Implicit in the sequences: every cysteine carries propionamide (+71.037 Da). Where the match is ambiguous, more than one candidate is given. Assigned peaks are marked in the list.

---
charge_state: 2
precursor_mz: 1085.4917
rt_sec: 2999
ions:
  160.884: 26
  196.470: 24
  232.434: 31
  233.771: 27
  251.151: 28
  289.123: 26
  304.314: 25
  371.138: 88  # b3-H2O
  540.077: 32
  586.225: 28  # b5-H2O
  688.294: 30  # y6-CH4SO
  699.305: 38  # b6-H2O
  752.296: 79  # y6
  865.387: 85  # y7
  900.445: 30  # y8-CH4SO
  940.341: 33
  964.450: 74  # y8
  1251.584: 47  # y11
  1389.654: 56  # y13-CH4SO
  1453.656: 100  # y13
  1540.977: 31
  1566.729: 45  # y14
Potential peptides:
  EMQSQISDTSVVLSM[Oxidation]DNNR | 90%
Modifications: oxidation on M15
Chemical formula: C85H144N26O36S2
Share of listed intensity explained: 71%
Measured neutral mass: 2168.969 Da
Order not shown by the fragments: E1-Q5, S7-D8, T9-V11, S14-R19

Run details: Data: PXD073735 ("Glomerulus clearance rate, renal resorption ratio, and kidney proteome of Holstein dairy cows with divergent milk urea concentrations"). Sample: Bos taurus. The sample: strain: German Holstein; material: kidney cortex and medulla; medium: total mixed ration, 15% crude protein. The protein sample was treated with trypsin for digestion. Tandem mass spectra were obtained on Q Exactive HF.